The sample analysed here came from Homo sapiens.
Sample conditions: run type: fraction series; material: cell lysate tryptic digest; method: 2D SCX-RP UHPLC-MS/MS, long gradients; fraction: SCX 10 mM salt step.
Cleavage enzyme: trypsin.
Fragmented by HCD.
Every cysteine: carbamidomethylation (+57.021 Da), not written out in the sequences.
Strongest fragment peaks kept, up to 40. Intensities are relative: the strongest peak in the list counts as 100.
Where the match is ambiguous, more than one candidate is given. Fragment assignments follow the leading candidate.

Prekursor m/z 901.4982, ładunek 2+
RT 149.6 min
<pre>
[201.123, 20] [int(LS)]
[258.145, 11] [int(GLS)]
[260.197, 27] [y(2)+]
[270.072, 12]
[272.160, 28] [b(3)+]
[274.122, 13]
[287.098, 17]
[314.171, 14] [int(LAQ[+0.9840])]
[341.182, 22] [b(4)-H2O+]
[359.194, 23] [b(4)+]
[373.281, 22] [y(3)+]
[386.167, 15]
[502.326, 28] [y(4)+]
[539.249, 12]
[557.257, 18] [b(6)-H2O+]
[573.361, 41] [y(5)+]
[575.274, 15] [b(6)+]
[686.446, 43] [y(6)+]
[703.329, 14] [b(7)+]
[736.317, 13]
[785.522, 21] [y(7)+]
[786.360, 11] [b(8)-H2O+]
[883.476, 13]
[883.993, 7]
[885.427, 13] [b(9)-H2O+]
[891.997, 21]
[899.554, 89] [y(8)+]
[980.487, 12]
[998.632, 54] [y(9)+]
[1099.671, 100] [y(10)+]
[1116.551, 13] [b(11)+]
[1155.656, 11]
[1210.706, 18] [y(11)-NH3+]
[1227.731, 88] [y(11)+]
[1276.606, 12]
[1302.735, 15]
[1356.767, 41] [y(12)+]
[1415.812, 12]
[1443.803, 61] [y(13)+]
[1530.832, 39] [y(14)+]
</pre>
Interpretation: TGLSSEQTVNVLAQ[+0.9840]ILK (prob. 99%)
Precursor mass error: -0.8 ppm; Share of listed intensity explained: 83%; Neutral mass: 1800.982 Da